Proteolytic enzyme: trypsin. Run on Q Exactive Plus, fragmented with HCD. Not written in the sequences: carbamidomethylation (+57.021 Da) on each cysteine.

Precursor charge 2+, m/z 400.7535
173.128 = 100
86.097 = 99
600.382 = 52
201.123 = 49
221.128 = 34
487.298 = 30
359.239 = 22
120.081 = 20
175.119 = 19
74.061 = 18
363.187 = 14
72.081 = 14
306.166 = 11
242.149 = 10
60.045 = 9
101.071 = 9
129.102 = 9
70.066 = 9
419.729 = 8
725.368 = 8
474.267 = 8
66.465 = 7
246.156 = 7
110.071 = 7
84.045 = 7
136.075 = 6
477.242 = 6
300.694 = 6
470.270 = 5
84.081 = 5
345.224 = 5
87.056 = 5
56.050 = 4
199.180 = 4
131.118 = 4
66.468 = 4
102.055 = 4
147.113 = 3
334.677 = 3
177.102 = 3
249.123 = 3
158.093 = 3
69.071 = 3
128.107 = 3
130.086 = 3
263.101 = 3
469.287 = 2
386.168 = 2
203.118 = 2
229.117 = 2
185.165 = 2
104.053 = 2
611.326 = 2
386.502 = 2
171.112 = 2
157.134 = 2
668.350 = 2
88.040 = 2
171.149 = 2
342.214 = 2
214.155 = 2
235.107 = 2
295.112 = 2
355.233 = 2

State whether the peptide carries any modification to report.
None.

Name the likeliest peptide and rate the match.
SIIQIAR
Match confidence: very high

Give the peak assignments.
y1 175.12 | y2 246.16 | y3 359.24 | y4 487.30 | y5 600.38 | y5++ 300.69 | b2 201.12 | y1-NH3 158.09 | y3-NH3 342.21 | y4-H2O 469.29 | y4-NH3 470.27 | a1 60.05 | a2 173.13 | int IQ-CO 214.16 | int IQ 242.15 | int IIQ 355.23 | immonium Q-NH3 84.05 | immonium L/I 86.10 | immonium Q 101.07